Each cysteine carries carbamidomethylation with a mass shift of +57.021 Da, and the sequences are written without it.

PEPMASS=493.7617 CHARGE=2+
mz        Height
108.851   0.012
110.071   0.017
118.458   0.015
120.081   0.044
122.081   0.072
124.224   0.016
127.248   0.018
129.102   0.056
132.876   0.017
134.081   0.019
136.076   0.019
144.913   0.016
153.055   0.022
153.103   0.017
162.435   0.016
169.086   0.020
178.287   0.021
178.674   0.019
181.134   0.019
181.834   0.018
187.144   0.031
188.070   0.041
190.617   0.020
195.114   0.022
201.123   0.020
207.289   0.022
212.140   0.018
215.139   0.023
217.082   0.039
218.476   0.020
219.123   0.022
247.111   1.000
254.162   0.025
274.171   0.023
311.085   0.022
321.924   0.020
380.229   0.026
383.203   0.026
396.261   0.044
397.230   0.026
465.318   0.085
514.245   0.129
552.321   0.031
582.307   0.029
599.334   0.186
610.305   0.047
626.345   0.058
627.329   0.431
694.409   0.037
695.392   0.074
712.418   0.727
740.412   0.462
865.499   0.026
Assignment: RPEMLLPM, probability 99%
Formula: C43H75N11O11S2; Monoisotopic mass: 985.5089 Da; Precursor mass error: -0.0 ppm; Source protein: phenylalanine--tRNA ligase (fars-1, Q9GYS8); Precursor neutral mass: 985.509 Da; Specificity: one end was not made by the enzyme; Residues whose order the peaks leave open: R1-P2, P7-M8
Annotated peaks: 247.111 y(2) +PM | 254.162 b(2) +RP | 383.203 b(3) +E | 514.245 b(4) +M | 627.329 b(5) +L | 740.412 b(6) +L | 610.305 b(5)-NH3 | 599.334 a(5) | 712.418 a(6)

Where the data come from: Sample origin: Caenorhabditis elegans. Conditions of this sample: strain: syp-4::ha(ie29); gfp::cosa-1(meIs8); genotype: HA-tagged SYP-4, GFP-tagged COSA-1; material: meiotic nuclei from germline; time: young adult (48 hours after L1); medium: peptone-enriched nematode growth medium with E. coli OP50; treatment: bait: anti-HA antibody (SYP-4::HA); extract: anti-HA immunoprecipitation, in-gel digestion. Protein digestion was performed with chymotrypsin.